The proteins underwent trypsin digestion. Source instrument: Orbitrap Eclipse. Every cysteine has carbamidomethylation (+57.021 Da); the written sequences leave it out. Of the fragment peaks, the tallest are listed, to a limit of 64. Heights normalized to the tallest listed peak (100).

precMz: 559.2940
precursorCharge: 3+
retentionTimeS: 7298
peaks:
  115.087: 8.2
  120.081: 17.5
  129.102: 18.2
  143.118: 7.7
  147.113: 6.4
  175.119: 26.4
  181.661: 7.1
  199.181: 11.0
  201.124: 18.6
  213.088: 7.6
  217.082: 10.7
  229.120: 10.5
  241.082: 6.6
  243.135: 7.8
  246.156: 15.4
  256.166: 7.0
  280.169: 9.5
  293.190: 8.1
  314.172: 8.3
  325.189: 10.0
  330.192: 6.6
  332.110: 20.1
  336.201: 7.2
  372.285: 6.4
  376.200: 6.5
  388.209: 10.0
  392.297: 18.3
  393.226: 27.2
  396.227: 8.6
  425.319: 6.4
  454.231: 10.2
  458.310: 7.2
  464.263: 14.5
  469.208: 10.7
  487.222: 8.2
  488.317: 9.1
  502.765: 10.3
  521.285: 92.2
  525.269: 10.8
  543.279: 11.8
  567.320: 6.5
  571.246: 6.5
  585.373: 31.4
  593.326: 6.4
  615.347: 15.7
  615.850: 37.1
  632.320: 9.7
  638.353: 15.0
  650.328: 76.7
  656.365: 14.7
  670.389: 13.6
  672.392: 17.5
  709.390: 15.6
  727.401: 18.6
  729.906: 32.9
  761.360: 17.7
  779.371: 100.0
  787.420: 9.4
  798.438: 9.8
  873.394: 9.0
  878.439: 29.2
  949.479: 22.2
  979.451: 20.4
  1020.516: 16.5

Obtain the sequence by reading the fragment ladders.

Charge 3+ and m/z 559.2940 put the neutral mass of the precursor at 1674.860 Da.

y series, C-terminal residue first, counted from water plus a proton (19.018):
y1 175.119: +156.101 = R
y2 246.156: +71.037 = A
y3 393.226: +147.070 = F
y4 464.263: +71.037 = A
y5 521.285: +57.022 = G
y6 650.328: +129.043 = E
y7 779.371: +129.043 = E
y8 878.439: +99.068 = V
y9 949.479: +71.040 = A
y10 1020.516: +71.037 = A
Subtract the last y ion from the whole peptide (MH+): 655.35 = a stretch of undetermined residues

b-ion ladder, read starting at the N-terminus, from a single proton (1.007):
b(n) 256.166: +255.159 = perhaps R + V (order unknown)
b(n) 543.279: +287.113 = perhaps T + W (order unknown)
b(n) 656.365: +113.086 = L/I
b(n) 727.401: +71.036 = A
b(n) 798.438: +71.037 = A

So far the sequence reads <255.159><287.113>LAAVEEGAFAR, with masses in place of the unread parts. L = Leu or Ile.

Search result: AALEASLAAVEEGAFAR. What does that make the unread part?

Gap 255.159 -> AAL (255.158)
Gap 287.113 -> EAS (287.112)
The whole peptide comes to 1674.858 Da, against 1674.860 measured.

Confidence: 99%
Fragment assignments:
779.371  y7
521.285  y5
650.328  y6
878.439  y8
393.226  y3
175.119  y1
949.479  y9
727.401  b8
201.124  SL internal
761.360  y7-H2O
120.081  immonium F
1020.516  y10
709.390  b8-H2O
246.156  y2
638.353  b7-H2O
656.365  b7
464.263  y4
543.279  b6
525.269  b6-H2O
229.120  VE internal
798.438  b9
632.320  y6-H2O
314.172  ALE internal
115.087  a2
243.135  LE internal
256.166  b3
376.200  y3-NH3